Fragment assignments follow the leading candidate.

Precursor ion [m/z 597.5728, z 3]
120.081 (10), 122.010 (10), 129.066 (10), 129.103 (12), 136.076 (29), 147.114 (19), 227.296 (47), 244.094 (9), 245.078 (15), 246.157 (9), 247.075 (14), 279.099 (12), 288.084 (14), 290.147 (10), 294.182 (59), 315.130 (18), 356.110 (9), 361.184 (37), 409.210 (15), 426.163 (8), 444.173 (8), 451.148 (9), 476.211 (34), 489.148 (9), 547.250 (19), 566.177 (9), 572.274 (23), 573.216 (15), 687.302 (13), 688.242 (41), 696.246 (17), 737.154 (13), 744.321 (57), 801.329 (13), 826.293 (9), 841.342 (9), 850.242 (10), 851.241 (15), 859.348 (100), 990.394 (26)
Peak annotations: 147.11 y1; 294.18 y2; 409.21 y3; 572.27 y4; 687.30 y5; 744.32 y6; 859.35 y7; 990.39 y8; 129.07 b2; 315.13 b4; 444.17 b5; 573.22 b6; 688.24 b7; 801.33 b8; 129.10 y1-H2O; 841.34 y7-H2O; 426.16 b5-H2O; 244.09 GAD internal; 245.08 DE internal; 247.08 MD internal; 279.10 DY internal; 288.08 DGD internal; 451.15 DGDY internal; 489.15 DEED internal; 120.08 immonium F; 136.08 immonium Y
Putative IDs: {"AGADEEDLMDGDYDFK": "very strong"}
Calculated monoisotopic mass: 1789.6989 Da; Error: -1.3 ppm; Share of listed intensity explained: 70%; Cleavages seen: 13 of 15; Order not fixed by the main ion series: A1-G2, A3-D4

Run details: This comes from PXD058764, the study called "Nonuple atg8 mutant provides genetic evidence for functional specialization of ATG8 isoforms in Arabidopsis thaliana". The sample was sourced from Arabidopsis thaliana. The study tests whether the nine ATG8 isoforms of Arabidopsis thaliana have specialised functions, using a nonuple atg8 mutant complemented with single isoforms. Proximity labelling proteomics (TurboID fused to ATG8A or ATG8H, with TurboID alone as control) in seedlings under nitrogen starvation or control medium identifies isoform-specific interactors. Conditions of this sample: strain: Col-0; material: seedlings, 7-day-old; extract: streptavidin pull-down of biotinylated proteins, on-bead trypsin digest. Digestion: trypsin. The measurements used Orbitrap Exploris 480 as the mass spectrometer and HCD for fragmentation.